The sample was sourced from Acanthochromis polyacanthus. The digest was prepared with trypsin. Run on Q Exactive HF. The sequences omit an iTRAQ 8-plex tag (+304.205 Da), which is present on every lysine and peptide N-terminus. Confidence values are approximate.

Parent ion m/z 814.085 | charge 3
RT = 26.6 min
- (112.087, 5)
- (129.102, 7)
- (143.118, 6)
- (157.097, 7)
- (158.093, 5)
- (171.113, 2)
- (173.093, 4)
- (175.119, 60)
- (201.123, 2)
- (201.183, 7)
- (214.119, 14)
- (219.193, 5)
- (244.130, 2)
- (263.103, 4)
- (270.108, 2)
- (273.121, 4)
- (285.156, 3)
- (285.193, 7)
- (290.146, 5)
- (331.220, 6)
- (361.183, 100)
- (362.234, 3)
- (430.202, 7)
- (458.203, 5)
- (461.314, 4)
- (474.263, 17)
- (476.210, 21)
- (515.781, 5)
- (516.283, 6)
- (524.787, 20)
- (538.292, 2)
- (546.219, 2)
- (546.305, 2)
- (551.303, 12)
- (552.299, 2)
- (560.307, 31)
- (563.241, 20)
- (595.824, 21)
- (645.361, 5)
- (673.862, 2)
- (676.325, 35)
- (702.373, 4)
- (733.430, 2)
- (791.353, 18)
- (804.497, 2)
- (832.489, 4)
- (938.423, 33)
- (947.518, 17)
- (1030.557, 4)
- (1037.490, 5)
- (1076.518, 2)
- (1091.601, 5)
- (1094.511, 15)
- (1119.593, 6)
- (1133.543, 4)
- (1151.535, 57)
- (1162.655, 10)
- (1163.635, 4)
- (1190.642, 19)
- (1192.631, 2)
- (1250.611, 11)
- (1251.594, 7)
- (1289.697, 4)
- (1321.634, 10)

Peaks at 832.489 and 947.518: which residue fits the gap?
They sit 115.029 apart, and that matches aspartate (D) (residue mass 115.027).

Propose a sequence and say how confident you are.
RGTGGVDTAAVGGVFDISN(+0.98)ADR
Posterior probability: 99%

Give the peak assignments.
y1 +R at 175.119; y2 +D at 290.146; y3 +A at 361.183; y4 +N(+0.98) at 476.210; y5 +S at 563.241; y6 +I at 676.325; y7 +D at 791.353; y8 +F at 938.423; y9 +V at 1037.490; y10 +G at 1094.511; y11 +G at 1151.535; y12 +V at 1250.611; y13 +A at 1321.634; b1 +R at 461.314; b5 at 733.430; b6 +V at 832.489; b7 +D at 947.518; b7++ at 474.263; b8++ +T at 524.787; b9 +A at 1119.593; b9++ at 560.307; b10 +A at 1190.642; b10++ at 595.824; b11 +V at 1289.697; b11++ at 645.361; b12++ +G at 673.862; b13++ +G at 702.373; y1-NH3 at 158.093; y2-NH3 at 273.121; y4-H2O at 458.203; y5-NH3 at 546.219; b8-H2O at 1030.557; b8-H2O++ at 515.781; b9-H2O++ at 551.303; a6 at 804.497; a10 at 1162.655; int. GV-CO at 129.102; int. AV-CO at 143.118; int. GV at 157.097; int. AV at 171.113; int. TA at 173.093; int. IS at 201.123; int. GGV at 214.119; int. TAA at 244.130; int. FD at 263.103; int. AVGG at 285.156; immonium R-NH3 at 112.087; b8-H2O++ isotope at 516.283

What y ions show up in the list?
y1, y2, y3, y4, y5, y6, y7, y8, y9, y10, y11, y12 and y13.

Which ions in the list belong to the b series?
b1, b5, b6, b7, b8, b9, b10, b11, b12 and b13.

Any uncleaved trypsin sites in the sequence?
1, located after R1.